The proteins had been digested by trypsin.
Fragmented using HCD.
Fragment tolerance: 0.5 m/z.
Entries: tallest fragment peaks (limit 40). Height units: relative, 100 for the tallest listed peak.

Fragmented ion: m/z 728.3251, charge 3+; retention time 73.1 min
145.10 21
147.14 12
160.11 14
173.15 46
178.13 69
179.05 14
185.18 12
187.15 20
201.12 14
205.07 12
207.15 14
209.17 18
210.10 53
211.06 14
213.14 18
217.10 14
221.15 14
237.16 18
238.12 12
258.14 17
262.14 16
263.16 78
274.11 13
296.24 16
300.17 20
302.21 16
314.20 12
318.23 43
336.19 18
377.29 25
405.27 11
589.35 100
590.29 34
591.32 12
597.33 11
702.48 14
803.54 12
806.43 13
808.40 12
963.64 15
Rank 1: DGESFTFHADIC[Carbamidomethyl]TLPDTEK
Match confidence: 90%
Molecular formula: C94H139N23O35S
Calculated mass: 2181.9525 Da
Error: +0.5 ppm
Backbone bonds with an ion: 8 of 18
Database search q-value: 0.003
Observed mass: 2181.953 Da
Cleavage: one end was not made by the enzyme
Residues whose order the peaks leave open: D1-G2, S4-I11, P15-D16, T17-E18
Matched peaks: 145.10: a2, 147.14: y1, 173.15: b2, 274.11: a3, 302.21: b3, 377.29: y3, 589.35: y5, 590.29: y5 iso1, 702.48: y6, 803.54: y7, 963.64: y8